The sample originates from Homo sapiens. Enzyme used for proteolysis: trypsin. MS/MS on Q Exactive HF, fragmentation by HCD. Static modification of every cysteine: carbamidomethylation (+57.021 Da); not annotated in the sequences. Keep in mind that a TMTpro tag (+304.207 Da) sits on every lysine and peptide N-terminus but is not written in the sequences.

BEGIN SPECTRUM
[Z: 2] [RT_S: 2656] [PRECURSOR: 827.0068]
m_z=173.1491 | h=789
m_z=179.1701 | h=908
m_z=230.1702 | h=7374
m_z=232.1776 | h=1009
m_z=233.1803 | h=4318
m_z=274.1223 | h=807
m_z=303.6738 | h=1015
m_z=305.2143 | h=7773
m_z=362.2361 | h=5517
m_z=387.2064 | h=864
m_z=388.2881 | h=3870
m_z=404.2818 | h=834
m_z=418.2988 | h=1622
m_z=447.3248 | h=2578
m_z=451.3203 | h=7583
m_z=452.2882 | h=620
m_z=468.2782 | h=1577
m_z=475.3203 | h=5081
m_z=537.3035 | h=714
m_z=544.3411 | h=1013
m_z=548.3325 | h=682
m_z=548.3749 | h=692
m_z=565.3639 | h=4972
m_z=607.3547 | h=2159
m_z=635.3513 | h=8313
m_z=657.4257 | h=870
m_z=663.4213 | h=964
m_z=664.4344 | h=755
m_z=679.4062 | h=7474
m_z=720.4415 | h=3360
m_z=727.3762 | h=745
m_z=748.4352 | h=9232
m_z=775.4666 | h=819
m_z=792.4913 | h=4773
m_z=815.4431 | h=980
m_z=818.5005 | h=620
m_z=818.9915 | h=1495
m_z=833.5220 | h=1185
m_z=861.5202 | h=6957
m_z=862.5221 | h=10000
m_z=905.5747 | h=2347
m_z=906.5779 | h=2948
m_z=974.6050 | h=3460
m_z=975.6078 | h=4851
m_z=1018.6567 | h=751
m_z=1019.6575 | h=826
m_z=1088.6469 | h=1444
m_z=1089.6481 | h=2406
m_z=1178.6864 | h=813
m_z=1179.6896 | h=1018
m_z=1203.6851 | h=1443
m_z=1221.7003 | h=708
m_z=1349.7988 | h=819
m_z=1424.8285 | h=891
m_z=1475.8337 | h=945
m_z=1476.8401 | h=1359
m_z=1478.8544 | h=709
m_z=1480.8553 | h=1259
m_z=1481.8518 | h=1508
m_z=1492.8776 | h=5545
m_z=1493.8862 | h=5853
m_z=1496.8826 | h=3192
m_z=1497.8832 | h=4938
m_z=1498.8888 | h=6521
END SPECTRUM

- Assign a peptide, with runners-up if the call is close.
  * GLCIIINNK | 99%

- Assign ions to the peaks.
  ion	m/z
internal-LC	274.1223
tag ion	305.2143
b1	362.2361
internal-LCI	387.2064
a2	447.3248
y1	451.3203
b2	475.3203
y2-NH3	548.3325
y2	565.3639
a3	607.3547
b3	635.3513
y3	679.4062
a4	720.4415
b4	748.4352
y4-NH3	775.4666
y4	792.4913
a5	833.5220
b5	861.5202
y5	905.5747
b6	974.6050
y6	1018.6567
y6 M+1	1019.6575
b7	1088.6469
y7	1178.6864
y7 M+1	1179.6896

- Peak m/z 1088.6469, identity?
  For m/z 1088.6469, the assignment is b7: the first 7 residues (GLCIIIN), charge 1+.

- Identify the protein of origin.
  Caspase-3 (CASP3, P42574), residues 45 to 53.